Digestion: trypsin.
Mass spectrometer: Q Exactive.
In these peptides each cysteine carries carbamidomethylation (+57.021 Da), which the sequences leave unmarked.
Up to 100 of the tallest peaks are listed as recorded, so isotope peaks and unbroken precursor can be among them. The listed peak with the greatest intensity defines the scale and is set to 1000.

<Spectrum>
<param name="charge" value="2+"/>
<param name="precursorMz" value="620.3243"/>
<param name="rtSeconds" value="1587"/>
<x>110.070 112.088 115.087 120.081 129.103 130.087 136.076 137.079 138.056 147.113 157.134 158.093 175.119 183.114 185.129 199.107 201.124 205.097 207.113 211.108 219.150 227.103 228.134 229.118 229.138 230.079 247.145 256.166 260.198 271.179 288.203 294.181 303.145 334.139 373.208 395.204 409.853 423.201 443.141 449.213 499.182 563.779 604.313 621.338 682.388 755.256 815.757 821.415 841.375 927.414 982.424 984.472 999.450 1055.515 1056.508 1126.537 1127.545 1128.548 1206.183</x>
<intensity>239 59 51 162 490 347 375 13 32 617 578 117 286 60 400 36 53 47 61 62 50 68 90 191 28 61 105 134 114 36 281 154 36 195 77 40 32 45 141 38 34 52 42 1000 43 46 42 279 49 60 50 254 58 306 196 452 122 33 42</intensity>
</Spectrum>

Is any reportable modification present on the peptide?
No modifications to list.

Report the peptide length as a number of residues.
The peptide has 10 residues.

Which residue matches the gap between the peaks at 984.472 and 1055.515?
Here the gap is 71.043, a match for alanine (A) with its residue mass of 71.037.

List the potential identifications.
1. LAAYYREPEK - 0.99

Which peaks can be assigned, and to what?
mz,ion
112.09,immonium R-NH3
129.10,y(1)-H2O
130.09,y(1)-NH3
136.08,immonium Y
137.08,immonium Y isotope
147.11,y(1)
157.13,a(2)
185.13,b(2)
199.11,int. EP-CO
227.10,int. EP
256.17,b(3)
373.21,y(3)
449.21,int. YRE
563.78,y(9)++
821.42,y(6)
984.47,y(7)
1055.52,y(8)

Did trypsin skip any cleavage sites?
Yes: after R6 (1 in all).

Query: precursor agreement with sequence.
Using the theoretical m/z of 620.3220, one obtains an error of +3.6 ppm.

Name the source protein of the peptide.
Isoleucine--tRNA ligase (ileS, A0AA87NP28, Treponema medium), residues 293 to 302.